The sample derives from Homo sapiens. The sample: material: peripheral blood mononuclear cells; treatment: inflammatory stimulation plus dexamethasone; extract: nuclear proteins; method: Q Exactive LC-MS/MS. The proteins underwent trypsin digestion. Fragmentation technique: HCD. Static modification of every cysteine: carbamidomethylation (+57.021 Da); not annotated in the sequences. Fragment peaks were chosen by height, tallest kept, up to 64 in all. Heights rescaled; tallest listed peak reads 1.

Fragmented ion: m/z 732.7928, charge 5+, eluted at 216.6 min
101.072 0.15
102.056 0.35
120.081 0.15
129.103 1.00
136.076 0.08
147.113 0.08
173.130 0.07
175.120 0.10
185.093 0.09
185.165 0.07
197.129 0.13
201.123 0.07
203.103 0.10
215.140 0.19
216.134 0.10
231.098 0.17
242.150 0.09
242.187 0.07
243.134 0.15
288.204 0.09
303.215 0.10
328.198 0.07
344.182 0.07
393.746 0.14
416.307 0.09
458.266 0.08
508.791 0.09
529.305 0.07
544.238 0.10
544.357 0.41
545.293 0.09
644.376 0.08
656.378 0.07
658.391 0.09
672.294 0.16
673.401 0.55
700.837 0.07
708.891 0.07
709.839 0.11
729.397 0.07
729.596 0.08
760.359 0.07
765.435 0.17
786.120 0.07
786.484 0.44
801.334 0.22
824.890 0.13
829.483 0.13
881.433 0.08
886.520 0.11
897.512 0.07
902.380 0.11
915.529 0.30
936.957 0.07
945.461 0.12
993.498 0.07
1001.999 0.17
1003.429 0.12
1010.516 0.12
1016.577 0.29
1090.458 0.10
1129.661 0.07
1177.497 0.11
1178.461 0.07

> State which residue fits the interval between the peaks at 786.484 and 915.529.
Peak-to-peak difference 129.045; matches glutamate (E), residue mass 129.043.

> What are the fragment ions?
147.113 (y1) | 303.215 (y2) | 544.357 (y4) | 673.401 (y5) | 786.484 (y6) | 393.746 (y6(2+)) | 915.529 (y7) | 458.266 (y7(2+)) | 1016.577 (y8) | 508.791 (y8(2+)) | 1129.661 (y9) | 644.376 (y11(2+)) | 708.891 (y12(2+)) | 765.435 (y13(2+)) | 829.483 (y14(2+)) | 886.520 (y23(3+)) | 544.238 (b4) | 672.294 (b5) | 801.334 (b6) | 902.380 (b7) | 1003.429 (b8) | 1090.458 (b9) | 1177.497 (b10) | 709.839 (b12(2+)) | 760.359 (b13(2+)) | 824.890 (b14(2+)) | 881.433 (b15(2+)) | 945.461 (b16(2+)) | 1001.999 (b17(2+)) | 129.103 (y1-H2O) | 656.378 (y5-NH3) | 328.198 (y5-H2O(2+)) | 897.512 (y7-H2O) | 700.837 (b12-H2O(2+)) | 936.957 (b16-NH3(2+)) | 993.498 (b17-NH3(2+)) | 102.056 (a1) | 729.397 (p-NH3(5+)) | 185.093 (internal-TT-H2O) | 197.129 (internal-IT-H2O) | 203.103 (internal-TT) | 215.140 (internal-IT) | 216.134 (internal-SK) | 231.098 (internal-ET) | 242.150 (internal-LQ) | 242.187 (internal-KI) | 243.134 (internal-EL) | 344.182 (internal-ITE) | 101.072 (Imm-Q) | 729.596 (p-NH3(5+)+i)

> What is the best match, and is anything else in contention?
- EREEQETTSSKITELQLKLESALTELEQLRK: 0.99

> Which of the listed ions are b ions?
b4, b5, b6, b7, b8, b9, b10, b12, b13, b14, b15, b16 and b17.

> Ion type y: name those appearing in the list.
y1, y2, y4, y5, y6, y7, y8, y9, y11, y12, y13, y14 and y23.

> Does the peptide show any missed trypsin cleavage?
Total missed: 4 (after R2, K11, K18 and R30).

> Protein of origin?
Nucleoprotein TPR (TPR, P12270), residues 565 to 595.